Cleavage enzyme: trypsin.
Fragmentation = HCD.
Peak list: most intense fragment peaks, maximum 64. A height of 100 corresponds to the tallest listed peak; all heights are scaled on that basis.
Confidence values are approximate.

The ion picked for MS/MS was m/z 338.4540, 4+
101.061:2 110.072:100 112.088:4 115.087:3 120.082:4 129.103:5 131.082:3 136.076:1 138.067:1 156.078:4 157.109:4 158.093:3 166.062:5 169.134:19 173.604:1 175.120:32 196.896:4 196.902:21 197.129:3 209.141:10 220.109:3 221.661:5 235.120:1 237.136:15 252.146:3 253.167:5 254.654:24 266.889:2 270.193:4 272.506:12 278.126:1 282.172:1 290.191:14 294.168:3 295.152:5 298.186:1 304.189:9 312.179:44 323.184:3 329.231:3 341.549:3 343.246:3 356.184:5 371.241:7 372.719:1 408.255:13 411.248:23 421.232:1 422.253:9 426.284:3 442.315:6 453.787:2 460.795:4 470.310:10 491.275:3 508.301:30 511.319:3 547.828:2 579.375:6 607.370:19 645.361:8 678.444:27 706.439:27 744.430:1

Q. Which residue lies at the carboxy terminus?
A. R (arginine).

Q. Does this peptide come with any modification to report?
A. No.

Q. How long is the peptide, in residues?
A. A total of 11 residues.

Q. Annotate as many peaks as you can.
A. {"110.07": "immonium H", "312.18": "y(2)", "175.12": "y(1)", "508.30": "y(4)", "706.44": "b(6)", "678.44": "a(6)", "254.65": "y(4)(2+)", "411.25": "y(3)", "607.37": "b(5)", "169.13": "internal PV-28", "237.14": "internal VH", "209.14": "internal VH-28", "470.31": "b(4)", "304.19": "b(5)(2+)", "422.25": "b(7)(2+)", "645.36": "y(5)", "371.24": "b(3)", "579.38": "a(5)", "442.32": "a(4)", "253.17": "b(2)-17", "295.15": "y(2)-17", "112.09": "immonium R-17", "157.11": "y(1)-18", "270.19": "b(2)", "323.18": "y(5)(2+)", "197.13": "internal PV", "294.17": "y(2)-18", "343.25": "a(3)", "491.28": "y(4)-17", "158.09": "y(1)-17", "744.43": "y(6)", "235.12": "internal HP", "372.72": "y(6)(2+)"}

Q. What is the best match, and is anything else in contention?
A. IRTVHVHPVHR
Confidence in the match: high

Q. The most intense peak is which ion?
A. m/z 110.072 is immonium H: the immonium ion of histidine.

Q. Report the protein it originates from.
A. WD repeat-containing protein 76 (WDR76, Q9H967), residues 451 to 461.

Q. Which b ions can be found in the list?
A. b2, b3, b4, b5, b6 and b7.